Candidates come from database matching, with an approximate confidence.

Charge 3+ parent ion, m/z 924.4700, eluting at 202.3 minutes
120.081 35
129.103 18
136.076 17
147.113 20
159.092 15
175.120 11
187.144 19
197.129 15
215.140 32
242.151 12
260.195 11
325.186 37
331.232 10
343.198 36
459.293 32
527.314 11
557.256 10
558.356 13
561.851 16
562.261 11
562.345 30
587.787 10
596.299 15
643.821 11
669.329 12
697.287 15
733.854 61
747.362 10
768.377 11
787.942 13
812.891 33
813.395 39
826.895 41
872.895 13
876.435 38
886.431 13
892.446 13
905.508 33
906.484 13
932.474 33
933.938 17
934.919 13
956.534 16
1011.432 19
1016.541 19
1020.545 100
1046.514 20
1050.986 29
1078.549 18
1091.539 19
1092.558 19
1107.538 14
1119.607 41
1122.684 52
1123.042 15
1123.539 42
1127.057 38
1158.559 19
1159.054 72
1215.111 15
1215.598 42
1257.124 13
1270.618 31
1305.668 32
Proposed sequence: LTQLASGHSHGTFEWVDSM[Oxidation]LVQALK, confident, 99%
Mods: oxidation on M19
Calculated mass: 2770.3749 Da
Matched intensity: 52%
Cleavages seen: 15 of 24
Order not fixed by the main ion series: L1-T2, S6-F13, S18-M19
Assignments: 147.113 -> y1; 260.195 -> y2; 331.232 -> y3; 459.293 -> y4; 558.356 -> y5; 905.508 -> y8; 1020.545 -> y9; 1119.607 -> y10; 1305.668 -> y11; 1123.042 -> y20++; 1158.559 -> y21++; 1215.111 -> y22++; 215.140 -> b2; 343.198 -> b3; 527.314 -> b5; 669.329 -> b13++; 733.854 -> b14++; 826.895 -> b15++; 876.435 -> b16++; 933.938 -> b17++; 1050.986 -> b19++; 1107.538 -> b20++; 129.103 -> y1-H2O; 1270.618 -> y23-NH3++; 197.129 -> b2-H2O; 325.186 -> b3-H2O; 187.144 -> a2; 242.151 -> int. QL; 120.081 -> imm. F; 159.092 -> imm. W

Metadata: Source organism: Homo sapiens. Conditions of this sample: run type: fraction series; strain: HEK293; material: cells; dose: 250 µg peptide; fraction: 04. Digestion of the proteins employed trypsin. For these spectra the fragmentation method was HCD.